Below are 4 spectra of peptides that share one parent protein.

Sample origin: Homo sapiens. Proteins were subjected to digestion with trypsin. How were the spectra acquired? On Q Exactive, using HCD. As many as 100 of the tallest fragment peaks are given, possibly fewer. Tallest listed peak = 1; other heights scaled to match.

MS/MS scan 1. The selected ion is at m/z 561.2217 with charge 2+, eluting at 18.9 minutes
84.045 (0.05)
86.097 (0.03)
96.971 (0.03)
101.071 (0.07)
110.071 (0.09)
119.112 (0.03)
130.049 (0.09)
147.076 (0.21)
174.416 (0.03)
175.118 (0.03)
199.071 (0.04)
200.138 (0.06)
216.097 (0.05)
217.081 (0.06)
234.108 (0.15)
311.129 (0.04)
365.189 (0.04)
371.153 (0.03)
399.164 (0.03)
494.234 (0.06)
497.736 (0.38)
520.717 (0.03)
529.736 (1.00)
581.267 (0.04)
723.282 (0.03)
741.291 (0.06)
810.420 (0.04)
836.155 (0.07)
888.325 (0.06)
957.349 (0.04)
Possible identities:
1. NIHESC[Carbamidomethyl]M[Oxidation]SQ, secure, 99%
Assigned peaks:
y1	147.076
y2	234.108
b3	365.189
b4	494.234
b5	581.267
b6	741.291
b6^2	371.153
b7	888.325
y1-NH3	130.049
y2-H2O	216.097
y2-NH3	217.081
b6-H2O	723.282
b8-H2O	957.349
a2	200.138
imm E-H2O	84.045
imm L/I	86.097
imm Q	101.071
imm H	110.071

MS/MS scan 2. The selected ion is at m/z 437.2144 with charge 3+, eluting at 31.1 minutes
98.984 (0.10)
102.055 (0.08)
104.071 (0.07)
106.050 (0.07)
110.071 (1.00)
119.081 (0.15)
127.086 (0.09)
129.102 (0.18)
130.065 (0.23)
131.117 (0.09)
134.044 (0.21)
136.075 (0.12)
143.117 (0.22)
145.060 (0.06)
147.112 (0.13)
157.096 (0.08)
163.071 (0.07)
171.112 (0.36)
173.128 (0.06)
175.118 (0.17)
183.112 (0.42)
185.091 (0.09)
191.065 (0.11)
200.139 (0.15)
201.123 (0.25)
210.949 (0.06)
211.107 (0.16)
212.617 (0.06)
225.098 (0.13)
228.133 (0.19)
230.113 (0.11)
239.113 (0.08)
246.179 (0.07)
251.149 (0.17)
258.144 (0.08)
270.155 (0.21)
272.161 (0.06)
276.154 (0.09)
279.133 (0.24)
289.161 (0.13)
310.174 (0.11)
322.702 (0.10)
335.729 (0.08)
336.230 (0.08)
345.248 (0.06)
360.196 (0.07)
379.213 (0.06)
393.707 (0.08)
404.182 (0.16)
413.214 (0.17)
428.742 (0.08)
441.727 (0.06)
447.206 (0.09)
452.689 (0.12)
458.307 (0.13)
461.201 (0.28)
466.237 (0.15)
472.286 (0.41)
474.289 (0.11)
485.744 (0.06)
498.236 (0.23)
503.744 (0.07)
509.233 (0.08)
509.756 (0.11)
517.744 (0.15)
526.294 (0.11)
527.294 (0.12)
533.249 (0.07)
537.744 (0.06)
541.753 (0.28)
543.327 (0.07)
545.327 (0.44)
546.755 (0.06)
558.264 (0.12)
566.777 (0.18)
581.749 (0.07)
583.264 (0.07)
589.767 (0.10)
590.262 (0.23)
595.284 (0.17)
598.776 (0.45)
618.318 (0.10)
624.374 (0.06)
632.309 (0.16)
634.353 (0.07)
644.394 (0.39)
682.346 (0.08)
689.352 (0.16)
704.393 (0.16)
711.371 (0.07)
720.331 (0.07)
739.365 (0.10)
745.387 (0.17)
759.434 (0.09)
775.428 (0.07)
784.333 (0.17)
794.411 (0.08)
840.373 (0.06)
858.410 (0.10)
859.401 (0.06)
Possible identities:
1. LNSHM[Oxidation]NALHLGS, secure, 98%
Assigned peaks:
y1	106.050
y2	163.071
y3	276.154
y4	413.214
y5	526.294
y7	711.371
y8	858.410
y9^2	498.236
y10^2	541.753
y11^2	598.776
b2	228.133
b7	784.333
b9^2	517.744
y2-H2O	145.060
y3-H2O	258.144
y8-CH4SO	794.411
y9-CH4SO^2	466.237
y10-CH4SO^2	509.756
y10-NH3^2	533.249
y11-CH4SO^2	566.777
y11-H2O^2	589.767
y11-NH3^2	590.262
b2-NH3	211.107
b9-NH3^2	509.233
a2	200.139
imm H	110.071

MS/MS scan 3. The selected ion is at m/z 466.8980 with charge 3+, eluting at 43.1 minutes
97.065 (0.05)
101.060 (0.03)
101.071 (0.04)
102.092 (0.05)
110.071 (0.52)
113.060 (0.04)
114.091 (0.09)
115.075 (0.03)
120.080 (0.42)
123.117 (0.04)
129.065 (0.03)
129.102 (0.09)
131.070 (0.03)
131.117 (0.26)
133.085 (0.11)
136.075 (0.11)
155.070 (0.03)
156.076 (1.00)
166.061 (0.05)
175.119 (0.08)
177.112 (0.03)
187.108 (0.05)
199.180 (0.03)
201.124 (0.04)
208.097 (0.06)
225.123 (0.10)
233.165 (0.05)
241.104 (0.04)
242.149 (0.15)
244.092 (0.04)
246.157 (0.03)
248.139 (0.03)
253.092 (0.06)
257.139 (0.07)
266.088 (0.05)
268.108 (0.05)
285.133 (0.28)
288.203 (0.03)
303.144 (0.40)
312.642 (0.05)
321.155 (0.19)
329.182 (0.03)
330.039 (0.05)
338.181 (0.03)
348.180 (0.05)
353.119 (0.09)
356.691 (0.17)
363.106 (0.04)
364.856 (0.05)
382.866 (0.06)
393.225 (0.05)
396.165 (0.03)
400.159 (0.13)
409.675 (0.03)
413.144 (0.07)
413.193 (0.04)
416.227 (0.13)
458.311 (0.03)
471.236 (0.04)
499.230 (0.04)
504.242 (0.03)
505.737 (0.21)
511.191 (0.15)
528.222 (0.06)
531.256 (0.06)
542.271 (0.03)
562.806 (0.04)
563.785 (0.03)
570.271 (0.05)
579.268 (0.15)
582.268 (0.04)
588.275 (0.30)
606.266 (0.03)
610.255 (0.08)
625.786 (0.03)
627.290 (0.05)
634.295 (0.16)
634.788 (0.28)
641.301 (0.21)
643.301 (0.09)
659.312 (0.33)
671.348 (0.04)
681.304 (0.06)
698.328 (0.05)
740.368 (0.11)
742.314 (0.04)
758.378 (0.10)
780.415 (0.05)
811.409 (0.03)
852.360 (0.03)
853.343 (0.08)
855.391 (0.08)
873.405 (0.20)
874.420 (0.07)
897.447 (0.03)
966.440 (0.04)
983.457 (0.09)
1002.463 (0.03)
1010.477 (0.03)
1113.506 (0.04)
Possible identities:
1. LQFHDVAGDIFH, secure, 99%
Assigned peaks:
y1	156.076
y2	303.144
y3	416.227
y4	531.256
y5	588.275
y6	659.312
y7	758.378
y8	873.405
y9	1010.477
y9^2	505.737
y10^2	579.268
y11^2	643.301
b2	242.149
b5	641.301
b5^2	321.155
b6	740.368
b7	811.409
b9	983.457
y2-H2O	285.133
y5-H2O	570.271
y8-H2O	855.391
y11-H2O^2	634.295
y11-NH3^2	634.788
b2-NH3	225.123
b5-NH3^2	312.642
int AG	129.065
int AGD	244.092
int HD	253.092
int FHD	400.159
int QFH	413.193
int FHDV	499.230
imm Q	101.071
imm H	110.071
imm F	120.080

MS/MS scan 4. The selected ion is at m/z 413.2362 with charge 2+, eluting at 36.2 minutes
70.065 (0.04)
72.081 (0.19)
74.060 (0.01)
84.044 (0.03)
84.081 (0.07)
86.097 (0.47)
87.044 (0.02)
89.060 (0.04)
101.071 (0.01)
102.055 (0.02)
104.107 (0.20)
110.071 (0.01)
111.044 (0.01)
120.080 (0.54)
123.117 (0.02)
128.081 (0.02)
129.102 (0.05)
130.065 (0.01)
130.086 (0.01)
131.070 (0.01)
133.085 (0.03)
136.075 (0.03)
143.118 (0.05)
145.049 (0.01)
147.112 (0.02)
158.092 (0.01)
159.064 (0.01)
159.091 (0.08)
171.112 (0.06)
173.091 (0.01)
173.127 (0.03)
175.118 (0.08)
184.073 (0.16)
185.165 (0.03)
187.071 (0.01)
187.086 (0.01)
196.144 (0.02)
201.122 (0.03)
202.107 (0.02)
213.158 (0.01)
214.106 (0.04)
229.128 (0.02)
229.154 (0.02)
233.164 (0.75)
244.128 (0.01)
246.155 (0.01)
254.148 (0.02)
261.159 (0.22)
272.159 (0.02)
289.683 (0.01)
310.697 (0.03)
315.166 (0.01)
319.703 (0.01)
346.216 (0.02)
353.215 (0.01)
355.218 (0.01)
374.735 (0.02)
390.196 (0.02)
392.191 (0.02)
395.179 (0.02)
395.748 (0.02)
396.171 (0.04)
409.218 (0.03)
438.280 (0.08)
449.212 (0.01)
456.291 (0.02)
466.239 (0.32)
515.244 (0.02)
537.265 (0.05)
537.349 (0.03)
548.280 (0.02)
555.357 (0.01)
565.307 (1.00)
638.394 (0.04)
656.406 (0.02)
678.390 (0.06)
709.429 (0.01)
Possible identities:
1. FIVGYAR, secure, 99%
Assigned peaks:
y1	175.118
y2	246.155
y3	409.218
y4	466.239
y5	565.307
y6	678.390
b2	261.159
y1-NH3	158.092
y2-NH3	229.128
y3-NH3	392.191
y4-NH3	449.212
y5-NH3	548.280
a2	233.164
int IV-CO	185.165
int IV	213.158
imm V	72.081
imm L/I	86.097
imm F	120.080
imm Y	136.075

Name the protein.
Glucose-6-phosphate 1-dehydrogenase (G6PD, P11413).

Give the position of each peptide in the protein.
FIVGYAR (66-72), LNSHMNALHLGS (121-132), NIHESCMSQ (153-161), LQFHDVAGDIFH (371-382).

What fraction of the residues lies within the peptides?
8% of the protein: 40 of 515 residues.